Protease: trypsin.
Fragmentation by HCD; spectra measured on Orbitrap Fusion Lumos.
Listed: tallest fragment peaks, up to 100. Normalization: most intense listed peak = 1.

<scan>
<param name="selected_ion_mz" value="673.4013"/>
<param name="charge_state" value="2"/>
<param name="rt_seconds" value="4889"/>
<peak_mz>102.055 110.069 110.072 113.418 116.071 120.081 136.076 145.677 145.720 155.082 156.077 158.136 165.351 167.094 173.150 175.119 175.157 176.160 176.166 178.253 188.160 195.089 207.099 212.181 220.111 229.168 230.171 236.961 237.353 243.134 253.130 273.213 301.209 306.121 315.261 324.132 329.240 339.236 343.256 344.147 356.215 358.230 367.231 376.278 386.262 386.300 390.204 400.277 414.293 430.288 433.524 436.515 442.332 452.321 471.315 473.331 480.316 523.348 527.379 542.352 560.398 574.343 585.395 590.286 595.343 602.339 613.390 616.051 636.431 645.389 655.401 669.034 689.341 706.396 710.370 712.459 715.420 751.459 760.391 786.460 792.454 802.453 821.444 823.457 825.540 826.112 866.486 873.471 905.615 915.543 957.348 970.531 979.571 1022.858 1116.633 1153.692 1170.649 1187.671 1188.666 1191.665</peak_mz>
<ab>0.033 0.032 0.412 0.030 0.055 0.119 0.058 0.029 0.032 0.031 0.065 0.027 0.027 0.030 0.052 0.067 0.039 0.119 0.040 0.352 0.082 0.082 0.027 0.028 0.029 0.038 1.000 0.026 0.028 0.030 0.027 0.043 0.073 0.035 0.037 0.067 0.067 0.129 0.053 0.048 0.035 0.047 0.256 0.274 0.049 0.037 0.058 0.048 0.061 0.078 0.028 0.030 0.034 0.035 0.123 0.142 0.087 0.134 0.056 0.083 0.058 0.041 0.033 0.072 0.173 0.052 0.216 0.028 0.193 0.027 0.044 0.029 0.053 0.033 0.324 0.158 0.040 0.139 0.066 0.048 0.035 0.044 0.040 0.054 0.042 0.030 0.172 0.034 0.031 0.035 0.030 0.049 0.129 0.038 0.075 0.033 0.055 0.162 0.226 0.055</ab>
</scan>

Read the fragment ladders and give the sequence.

The precursor sits at m/z 673.4013 with charge 2+, so the neutral mass is 1344.788 Da.

In the y series, reading runs from the C-terminus and begins at water plus a proton (19.018):
y1 376.278: +357.260 = K(+229.16)
y2 523.348: +147.070 = F
y3 636.431: +113.083 = L/I
y4 751.459: +115.028 = D
y5 866.486: +115.027 = D
y6 979.571: +113.085 = L/I
Remainder from the last y ion to MH+: 366.22 = H with the terminal +229.16

b series, read from the N-terminus, beginning at a proton (1.007):
b1 367.231: +366.224 = H with the terminal +229.16
b2 480.316: +113.085 = L/I
b3 595.343: +115.027 = D
b4 710.370: +115.027 = D
b5 823.457: +113.087 = L/I
b6 970.531: +147.074 = F
Gap between the last b ion and the whole peptide (MH+, less water): 357.25 = K(+229.16)

Answer: the peptide is [TMT6plex]-HIDDIFK[TMT6plex], with calculated mass 1344.781 Da. The steps do not tell L from I, so the letters chosen there are not shown by the ladders.

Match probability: 99%
Explained peaks: 110.072 imm H, 120.081 imm F, 230.171 intact tag, 339.236 a1, 344.147 int. IDD, 367.231 b1, 376.278 y1, 452.321 a2, 480.316 b2, 523.348 y2, 595.343 b3, 636.431 y3, 710.370 b4, 751.459 y4, 823.457 b5, 866.486 y5, 970.531 b6, 979.571 y6